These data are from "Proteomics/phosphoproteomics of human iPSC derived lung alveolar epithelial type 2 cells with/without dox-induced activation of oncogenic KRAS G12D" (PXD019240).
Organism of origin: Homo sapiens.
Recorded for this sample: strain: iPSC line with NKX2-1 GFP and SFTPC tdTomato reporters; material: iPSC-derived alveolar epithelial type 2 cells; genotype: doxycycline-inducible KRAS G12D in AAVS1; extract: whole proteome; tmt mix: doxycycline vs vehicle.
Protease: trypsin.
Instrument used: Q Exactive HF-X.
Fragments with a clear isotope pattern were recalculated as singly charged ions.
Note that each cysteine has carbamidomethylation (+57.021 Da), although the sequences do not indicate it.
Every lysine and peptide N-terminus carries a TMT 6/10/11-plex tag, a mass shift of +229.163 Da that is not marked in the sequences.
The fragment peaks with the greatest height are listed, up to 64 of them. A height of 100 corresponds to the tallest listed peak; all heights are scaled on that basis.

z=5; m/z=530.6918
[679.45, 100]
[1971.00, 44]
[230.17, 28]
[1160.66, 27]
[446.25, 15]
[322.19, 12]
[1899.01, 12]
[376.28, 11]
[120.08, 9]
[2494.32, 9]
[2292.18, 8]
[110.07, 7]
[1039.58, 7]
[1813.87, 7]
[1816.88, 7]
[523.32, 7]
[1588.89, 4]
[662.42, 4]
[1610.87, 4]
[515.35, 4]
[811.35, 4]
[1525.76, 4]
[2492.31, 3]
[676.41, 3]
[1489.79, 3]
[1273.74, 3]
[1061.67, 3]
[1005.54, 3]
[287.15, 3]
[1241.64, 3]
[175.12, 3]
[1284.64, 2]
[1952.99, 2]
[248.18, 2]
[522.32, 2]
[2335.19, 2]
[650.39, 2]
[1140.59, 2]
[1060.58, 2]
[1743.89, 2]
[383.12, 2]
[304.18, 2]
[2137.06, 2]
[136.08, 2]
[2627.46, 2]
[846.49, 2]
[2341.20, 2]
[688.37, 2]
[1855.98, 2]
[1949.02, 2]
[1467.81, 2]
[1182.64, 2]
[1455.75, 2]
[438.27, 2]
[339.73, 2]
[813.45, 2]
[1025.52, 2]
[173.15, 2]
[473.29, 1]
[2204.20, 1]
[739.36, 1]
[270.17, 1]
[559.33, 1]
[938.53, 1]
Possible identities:
#1 TDLEKDIISDTSGDFRK and a sodium ion in place of a proton (+21.982 Da), position not fixed by the fragments | 90%
Neutral mass: 2648.423 Da
Identified fragments: 376.28 is y1, 679.45 is y3, 938.53 is y6, 1039.58 is y7, 1489.79 is y11, 2204.20 is y15, 446.25 is b2, 559.33 is b3, 688.37 is b4, 523.32 is b5^2, 1160.66 is b6, 1273.74 is b7, 1610.87 is b10, 1855.98 is b13, 1971.00 is b14, 515.35 is y2-17, 662.42 is y3-17, 1952.99 is b14-18, 304.18 is int(FR), 383.12 is int(D(na)TSG), 473.29 is int(KD), 120.08 is imm F, 230.17 is intact tag